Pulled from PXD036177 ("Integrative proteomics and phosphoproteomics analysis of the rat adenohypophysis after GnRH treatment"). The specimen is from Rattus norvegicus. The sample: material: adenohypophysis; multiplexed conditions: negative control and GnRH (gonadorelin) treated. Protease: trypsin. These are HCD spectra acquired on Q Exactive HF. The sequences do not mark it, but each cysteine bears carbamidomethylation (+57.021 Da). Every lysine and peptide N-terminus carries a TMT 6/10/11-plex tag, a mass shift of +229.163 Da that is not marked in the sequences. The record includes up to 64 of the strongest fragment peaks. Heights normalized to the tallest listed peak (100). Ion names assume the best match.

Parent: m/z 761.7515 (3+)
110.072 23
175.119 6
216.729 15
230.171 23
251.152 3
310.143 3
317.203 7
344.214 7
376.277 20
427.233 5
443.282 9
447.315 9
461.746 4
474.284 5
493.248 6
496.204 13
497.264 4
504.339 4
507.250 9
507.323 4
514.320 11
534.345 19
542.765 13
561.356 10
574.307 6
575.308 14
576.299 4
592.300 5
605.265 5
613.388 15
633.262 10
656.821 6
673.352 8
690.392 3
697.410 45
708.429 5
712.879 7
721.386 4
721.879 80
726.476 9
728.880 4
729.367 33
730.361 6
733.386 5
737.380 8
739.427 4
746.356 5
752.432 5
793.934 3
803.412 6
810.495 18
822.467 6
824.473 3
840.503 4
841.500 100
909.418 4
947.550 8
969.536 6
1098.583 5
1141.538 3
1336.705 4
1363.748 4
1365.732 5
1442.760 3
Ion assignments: 376.277 is y1, 447.315 is y2, 534.345 is y3, 697.410 is y4, 810.495 is y5, 947.550 is y6, 474.284 is y6++, 673.352 is y10++, 1442.760 is y11, 721.879 is y11++, 344.214 is b1, 443.282 is b2, 514.320 is b3, 613.388 is b4, 726.476 is b5, 841.500 is b6, 1336.705 is b11, 737.380 is b12++, 793.934 is b13++, 712.879 is y11-H2O++, 824.473 is b6-NH3, 251.152 is internal-HL, 310.143 is internal-DPP, 496.204 is internal-PPDAD, 633.262 is internal-PPDADH, 110.072 is imm H, 230.171 is cleaved tag
Proposed sequence: NVAVLDPPDADHLYSAK
Est. probability: 0.99
Close rivals: nothing close
Modified residues: only the fixed ones
Calculated mass: 2282.2312 Da
Error: +0.6 ppm
Bonds covered: 13 of 16
Precursor neutral mass: 2282.233 Da
Order taken from the database: P8-D11